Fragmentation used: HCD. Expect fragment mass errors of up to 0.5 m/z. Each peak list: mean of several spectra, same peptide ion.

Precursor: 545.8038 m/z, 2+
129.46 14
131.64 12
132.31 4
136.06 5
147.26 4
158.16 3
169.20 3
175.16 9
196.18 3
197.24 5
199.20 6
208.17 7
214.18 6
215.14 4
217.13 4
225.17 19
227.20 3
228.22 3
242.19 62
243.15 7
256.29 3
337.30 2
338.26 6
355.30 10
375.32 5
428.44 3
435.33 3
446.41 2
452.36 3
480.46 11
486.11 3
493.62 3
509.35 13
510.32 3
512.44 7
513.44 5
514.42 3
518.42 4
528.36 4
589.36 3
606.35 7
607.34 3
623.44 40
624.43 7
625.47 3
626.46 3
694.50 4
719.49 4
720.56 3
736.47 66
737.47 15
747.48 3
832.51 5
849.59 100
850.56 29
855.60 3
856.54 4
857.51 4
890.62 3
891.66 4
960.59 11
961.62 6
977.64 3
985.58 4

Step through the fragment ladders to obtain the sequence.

The 2+ precursor at m/z 545.8038 corresponds to a neutral mass of 1089.593 Da.

y ions read from the C-terminal end; the starting point is water plus a proton (19.018):
y1 175.16: +156.14 = R
y3 452.36: +277.20 = a gap that may be N + Y (this step gives no order)
y4 509.35: +56.99 = G
y5 623.44: +114.09 = N
y6 736.47: +113.03 = L/I
y7 849.59: +113.12 = L/I
y8 977.64: +128.05 = K/Q
From the last y ion to the whole peptide (MH+): 112.96 = L/I

From a start of one proton (1.007), the b ions read from the N-terminal end:
b2 242.19: +241.18 = a gap that may be K/Q + L/I (this step gives no order)
b3 355.30: +113.11 = L/I

Sequence with mass gaps: L(K/Q)LLNG<gap 277.20>R. Read L as L or I.

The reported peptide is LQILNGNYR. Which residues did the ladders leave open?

277.20: NY, 277.106 by calculation
Peptide mass: 1089.593 Da (calculated).

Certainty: very strong
Marked peaks:
  175.16 y1 +R
  452.36 y3 +NY
  509.35 y4 +G
  623.44 y5 +N
  736.47 y6 +L
  849.59 y7 +I
  977.64 y8 +Q
  242.19 b2 +LQ
  355.30 b3 +I
  158.16 y1-NH3
  435.33 y3-NH3
  606.35 y5-NH3
  719.49 y6-NH3
  832.51 y7-NH3
  960.59 y8-NH3
  225.17 b2-NH3
  337.30 b3-H2O
  214.18 a2
  136.06 imm Y
  510.32 y4 isotope
  607.34 y5-NH3 isotope
  624.43 y5 isotope
  720.56 y6-NH3 isotope
  737.47 y6 isotope
  850.56 y7 isotope
  961.62 y8-NH3 isotope